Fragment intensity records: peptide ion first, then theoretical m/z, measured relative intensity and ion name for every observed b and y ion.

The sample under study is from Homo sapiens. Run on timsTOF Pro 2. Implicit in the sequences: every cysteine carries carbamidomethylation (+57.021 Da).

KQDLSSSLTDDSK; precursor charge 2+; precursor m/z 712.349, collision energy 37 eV
746.368 609 b7
765.362 689 y7
939.427 999 y9
1052.511 909 y10
1295.596 200 y12

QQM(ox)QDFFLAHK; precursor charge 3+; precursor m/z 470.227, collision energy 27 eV
284.172 749 y2
355.209 999 y3
468.293 648 y4
615.361 526 y5
647.245 203 b5
762.430 391 y6

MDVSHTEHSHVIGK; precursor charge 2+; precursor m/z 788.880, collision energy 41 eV
317.218 999 y3
416.287 539 y4
553.346 682 y5
570.234 777 b5
671.282 943 b6
777.437 507 y7
800.324 666 b7
906.479 848 y8
937.383 666 b8
1007.527 738 y9
1024.415 523 b9
1144.586 285 y10
1161.474 452 b10
1373.627 714 b12

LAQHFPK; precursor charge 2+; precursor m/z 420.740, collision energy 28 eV
391.234 483 y3
450.246 748 b4
528.293 303 y4
597.314 999 b5
656.352 561 y5
727.389 812 y6

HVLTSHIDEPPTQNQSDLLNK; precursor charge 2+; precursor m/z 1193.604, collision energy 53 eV
487.324 749 y4
788.441 585 b7
903.468 406 b8
1032.511 390 b9
1059.543 382 y9
1354.696 999 y12

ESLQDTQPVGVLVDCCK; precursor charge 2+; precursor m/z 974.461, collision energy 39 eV
458.225 856 b4
573.251 300 b5
582.201 901 y4
674.299 901 b6
681.269 909 y5
794.354 999 y6
802.358 864 b7
893.422 961 y7
950.443 834 y8
998.479 668 b9
1049.512 736 y9
1055.500 481 b10
1146.565 924 y10
1154.569 864 b11
1267.653 646 b12
1274.623 676 y11
1375.671 759 y12
1490.698 451 y13

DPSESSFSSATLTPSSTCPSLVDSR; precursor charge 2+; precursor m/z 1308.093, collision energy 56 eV
476.246 688 y4
603.226 925 b6
750.294 999 b7
773.415 524 y7
933.446 500 y8
1209.527 557 b12
1305.610 770 y12
1406.658 852 y13

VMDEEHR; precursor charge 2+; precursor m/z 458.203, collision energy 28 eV
312.178 301 y2
441.220 999 y3
475.186 655 b4
570.263 252 y4
685.290 166 y5
741.287 217 b6
816.331 173 y6

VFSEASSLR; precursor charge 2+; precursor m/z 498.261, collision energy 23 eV
247.144 389 b2
334.176 243 b3
462.267 188 y4
662.347 355 y6
749.379 999 y7
821.404 323 b8
896.447 538 y8

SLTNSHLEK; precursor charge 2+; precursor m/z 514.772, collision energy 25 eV
389.239 888 y3
503.246 999 b5
640.305 718 b6
727.373 681 y6
753.389 784 b7
828.421 866 y7

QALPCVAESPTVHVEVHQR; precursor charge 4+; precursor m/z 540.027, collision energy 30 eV
303.178 246 y2
313.187 495 b3
440.236 337 y3
452.741 665 y7^2+
539.305 138 y4
552.799 334 y9^2+
570.270 360 b5
601.325 396 y10^2+
644.841 544 y11^2+
668.347 518 y5
669.339 413 b6
709.363 413 y12^2+
744.881 999 y13^2+
745.377 229 b14^2+
767.416 157 y6
904.475 619 y7
979.499 124 y17^2+
1003.543 226 y8
1104.591 98 y9
1288.676 246 y11